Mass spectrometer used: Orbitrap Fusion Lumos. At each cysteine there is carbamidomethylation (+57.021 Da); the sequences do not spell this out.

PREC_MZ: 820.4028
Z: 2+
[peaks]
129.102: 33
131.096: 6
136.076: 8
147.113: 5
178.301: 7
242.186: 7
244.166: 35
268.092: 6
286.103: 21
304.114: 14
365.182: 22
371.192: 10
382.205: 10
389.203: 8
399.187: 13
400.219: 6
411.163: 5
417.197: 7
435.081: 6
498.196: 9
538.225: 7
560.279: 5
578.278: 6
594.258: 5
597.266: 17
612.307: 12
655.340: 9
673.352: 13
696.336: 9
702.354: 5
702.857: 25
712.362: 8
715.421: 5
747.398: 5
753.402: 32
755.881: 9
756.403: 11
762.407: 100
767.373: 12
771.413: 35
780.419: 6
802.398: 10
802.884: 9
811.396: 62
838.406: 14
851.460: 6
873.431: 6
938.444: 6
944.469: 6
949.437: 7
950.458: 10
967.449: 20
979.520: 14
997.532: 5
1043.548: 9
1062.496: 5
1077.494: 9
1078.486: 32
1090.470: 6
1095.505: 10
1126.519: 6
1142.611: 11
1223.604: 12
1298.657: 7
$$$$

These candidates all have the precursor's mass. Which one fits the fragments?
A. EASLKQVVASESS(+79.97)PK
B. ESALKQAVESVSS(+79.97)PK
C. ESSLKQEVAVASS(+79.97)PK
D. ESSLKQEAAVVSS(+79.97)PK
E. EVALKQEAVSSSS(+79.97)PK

D
b and y ion matches: 7 for A, 9 for B, 16 for C, 22 for D and 6 for E.

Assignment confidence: 95%
Explained peaks: y1 = 147.113, y2 = 244.166, y3 = 411.163, y4 = 498.196, y5 = 597.266, y6 = 696.336, y7 = 767.373, y8 = 838.406, y9 = 967.449, y10 = 1095.505, y11 = 1223.604, y11^2 = 612.307, y13^2 = 712.362, y14^2 = 755.881, b3 = 304.114, b4 = 417.197, b6 = 673.352, b7 = 802.398, b8 = 873.431, b9 = 944.469, b10 = 1043.548, b11 = 1142.611, y1-H2O = 129.102, y4-H3PO4 = 400.219, y9-H2O = 949.437, y10-H3PO4 = 997.532, y10-H2O = 1077.494, y10-NH3 = 1078.486, b3-H2O = 286.103, b4-H2O = 399.187, b6-H2O = 655.340, b13-H3PO4 = 1298.657, a4 = 389.203, parent-H3PO4^2 = 771.413, parent-H2O^2 = 811.396, int(LK) = 242.186, int(EAAV) = 371.192